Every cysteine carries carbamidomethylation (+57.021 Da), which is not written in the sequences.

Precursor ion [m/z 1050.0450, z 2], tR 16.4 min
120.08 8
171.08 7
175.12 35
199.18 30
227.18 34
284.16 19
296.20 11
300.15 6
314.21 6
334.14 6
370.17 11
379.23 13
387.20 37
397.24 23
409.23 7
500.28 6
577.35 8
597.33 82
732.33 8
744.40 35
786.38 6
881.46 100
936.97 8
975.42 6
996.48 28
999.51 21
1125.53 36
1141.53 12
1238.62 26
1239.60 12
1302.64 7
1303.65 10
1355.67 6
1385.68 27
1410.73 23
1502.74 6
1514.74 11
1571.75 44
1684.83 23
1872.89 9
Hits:
* LLSTLGEFLEDHFPLPDR: 99%
Modifications: none
Monoisotopic mass: 2098.0735 Da
Intensity explained: 80%
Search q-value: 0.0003
Order not fixed by the main ion series: P16-D17
Interpreted peaks:
175.12,y1
387.20,y3
500.28,y4
597.33,y5
744.40,y6
881.46,y7
996.48,y8
1125.53,y9
1238.62,y10
1385.68,y11
1514.74,y12
1571.75,y13
786.38,y13++
1684.83,y14
936.97,y16++
227.18,b2
314.21,b3
1355.67,b12
1502.74,b13
370.17,y3-NH3
296.20,b3-H2O
397.24,b4-H2O
199.18,a2
300.15,int. LGE
334.14,int. GEF
120.08,Imm-F

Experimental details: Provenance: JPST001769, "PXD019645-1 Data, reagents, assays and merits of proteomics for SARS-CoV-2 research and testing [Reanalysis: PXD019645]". The data also served to build spectral libraries for DIA and PRM assays of SARS-CoV-2 proteins. Proteins were digested with trypsin. MS instrument: Orbitrap Fusion Lumos.